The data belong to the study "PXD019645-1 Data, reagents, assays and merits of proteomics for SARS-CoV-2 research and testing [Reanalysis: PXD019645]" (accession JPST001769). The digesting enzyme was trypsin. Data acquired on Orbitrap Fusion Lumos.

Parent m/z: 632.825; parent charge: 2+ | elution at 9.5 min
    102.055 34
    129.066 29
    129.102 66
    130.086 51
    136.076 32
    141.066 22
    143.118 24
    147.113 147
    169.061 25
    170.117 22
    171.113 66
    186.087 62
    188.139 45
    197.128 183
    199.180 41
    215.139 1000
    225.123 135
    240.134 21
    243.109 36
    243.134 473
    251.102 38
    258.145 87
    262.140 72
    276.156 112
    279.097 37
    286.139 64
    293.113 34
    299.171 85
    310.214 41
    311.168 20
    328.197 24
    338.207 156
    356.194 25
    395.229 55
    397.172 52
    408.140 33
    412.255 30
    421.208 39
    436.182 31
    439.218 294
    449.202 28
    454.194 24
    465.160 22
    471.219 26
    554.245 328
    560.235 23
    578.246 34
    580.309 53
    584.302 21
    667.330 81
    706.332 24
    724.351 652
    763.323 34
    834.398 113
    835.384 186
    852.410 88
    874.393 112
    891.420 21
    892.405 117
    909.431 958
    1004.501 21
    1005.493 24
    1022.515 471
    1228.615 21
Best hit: ELLGQGIDYEK (very strong)
PTMs: none
Molecular formula: C56H89N13O20
Intensity explained: 87%
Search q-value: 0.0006
Stretches of unproven order: E1-L2
Annotated peaks: 102.055 (a1); 129.102 (y1-H2O); 130.086 (y1-NH3); 136.076 (Imm-Y); 143.118 (LG-CO internal); 147.113 (y1); 171.113 (LG internal); 186.087 (GQ internal); 215.139 (a2); 225.123 (b2-H2O); 243.109 (GQG internal); 243.134 (b2); 251.102 (DY-CO internal); 258.145 (y2-H2O); 276.156 (y2); 279.097 (DY internal); 286.139 (GID internal); 293.113 (YE internal); 299.171 (LGQ internal); 338.207 (b3-H2O); 356.194 (LGQG internal); 395.229 (b4-H2O); 408.140 (DYE internal); 412.255 (LLGQ internal); 421.208 (y3-H2O); 439.218 (y3); 449.202 (GIDY internal); 554.245 (y4); 580.309 (b6-H2O); 667.330 (y5); 724.351 (y6); 834.398 (y7-H2O); 835.384 (y7-NH3); 852.410 (y7); 891.420 (y8-H2O); 892.405 (y8-NH3); 909.431 (y8); 1004.501 (y9-H2O); 1005.493 (y9-NH3); 1022.515 (y9)